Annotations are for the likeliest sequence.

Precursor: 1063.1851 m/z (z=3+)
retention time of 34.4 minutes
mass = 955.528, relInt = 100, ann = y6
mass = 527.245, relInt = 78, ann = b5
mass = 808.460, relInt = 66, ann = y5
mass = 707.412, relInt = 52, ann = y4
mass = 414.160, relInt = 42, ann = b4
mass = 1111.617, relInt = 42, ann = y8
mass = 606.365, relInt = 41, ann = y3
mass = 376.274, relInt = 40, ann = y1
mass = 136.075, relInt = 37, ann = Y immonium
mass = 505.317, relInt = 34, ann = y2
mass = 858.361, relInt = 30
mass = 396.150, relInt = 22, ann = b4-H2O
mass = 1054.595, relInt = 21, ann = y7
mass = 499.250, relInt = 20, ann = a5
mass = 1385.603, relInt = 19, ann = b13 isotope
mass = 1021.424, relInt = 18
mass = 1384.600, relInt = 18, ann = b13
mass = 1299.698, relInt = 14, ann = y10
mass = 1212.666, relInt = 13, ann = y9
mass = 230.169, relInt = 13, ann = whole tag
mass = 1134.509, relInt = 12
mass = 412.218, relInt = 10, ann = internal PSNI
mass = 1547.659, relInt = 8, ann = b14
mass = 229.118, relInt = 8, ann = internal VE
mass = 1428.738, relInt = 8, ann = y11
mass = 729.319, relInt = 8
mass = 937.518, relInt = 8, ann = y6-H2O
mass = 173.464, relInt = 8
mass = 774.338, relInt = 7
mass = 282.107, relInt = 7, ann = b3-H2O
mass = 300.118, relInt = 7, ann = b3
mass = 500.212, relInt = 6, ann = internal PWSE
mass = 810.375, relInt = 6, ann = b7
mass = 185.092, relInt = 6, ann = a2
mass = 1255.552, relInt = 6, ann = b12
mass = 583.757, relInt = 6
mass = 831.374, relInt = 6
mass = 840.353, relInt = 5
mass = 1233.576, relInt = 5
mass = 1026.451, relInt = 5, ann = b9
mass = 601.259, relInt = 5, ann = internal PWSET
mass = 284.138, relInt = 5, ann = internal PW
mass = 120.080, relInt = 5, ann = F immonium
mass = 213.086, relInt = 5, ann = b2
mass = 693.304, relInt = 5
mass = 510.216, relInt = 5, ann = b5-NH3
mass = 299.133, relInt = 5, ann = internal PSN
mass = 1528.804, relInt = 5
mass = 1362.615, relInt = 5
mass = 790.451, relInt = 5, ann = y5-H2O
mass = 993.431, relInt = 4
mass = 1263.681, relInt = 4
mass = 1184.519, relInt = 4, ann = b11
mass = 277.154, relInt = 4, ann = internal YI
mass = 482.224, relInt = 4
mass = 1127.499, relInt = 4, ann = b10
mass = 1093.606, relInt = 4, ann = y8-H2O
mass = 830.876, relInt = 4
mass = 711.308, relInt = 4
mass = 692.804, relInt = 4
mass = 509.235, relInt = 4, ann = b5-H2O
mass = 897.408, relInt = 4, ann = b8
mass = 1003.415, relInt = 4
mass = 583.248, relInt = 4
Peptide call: DPSNIPWSETGAEYIVESTGVFTTTEK(tmt)
Est. probability: 99%
Modified residues: a TMT 6/10/11-plex tag on K27
Chemical formula: C139[13C]4H216N31[15N]O50
Calculated monoisotopic mass: 3186.5448 Da
Precursor error: -3.5 ppm
Share of listed intensity explained: 84%
Cleavages seen: 23 of 26
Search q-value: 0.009
Organism: Chaetomium thermophilum

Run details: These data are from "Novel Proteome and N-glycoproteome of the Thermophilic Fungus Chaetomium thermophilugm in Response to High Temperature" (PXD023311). The origin of the sample is Thermochaetoides thermophila. Experimental condition: strain: CGMCC 3.17990; material: mycelium; medium: CCM medium; time: 3 days growth; temperature: 30, 50 and 55 °C mixed in one TMT set; fraction: 10. The digestion used trypsin. Instrument: Q Exactive Plus (fragmentation by HCD).